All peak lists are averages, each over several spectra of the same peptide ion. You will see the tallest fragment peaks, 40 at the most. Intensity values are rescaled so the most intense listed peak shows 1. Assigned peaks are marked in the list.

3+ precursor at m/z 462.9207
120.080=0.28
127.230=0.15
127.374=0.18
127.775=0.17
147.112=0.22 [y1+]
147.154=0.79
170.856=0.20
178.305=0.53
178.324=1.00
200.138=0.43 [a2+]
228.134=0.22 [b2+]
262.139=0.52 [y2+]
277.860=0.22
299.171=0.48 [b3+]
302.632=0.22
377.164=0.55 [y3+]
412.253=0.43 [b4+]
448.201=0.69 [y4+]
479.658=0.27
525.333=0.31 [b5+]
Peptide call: NLALLLDSVAN(deam)DK
Probability correct: 0.99
PTMs: deamidation on N11
Theoretical neutral mass: 1385.7402 Da
Share of listed intensity explained: 49%
From protein: Cytosol non-specific dipeptidase (pepD, P15288)
Protein positions: 297-309
Residues whose order the peaks leave open: N1-L2, L6-V9

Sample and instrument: Sample origin: Escherichia coli. Fragmentation | HCD.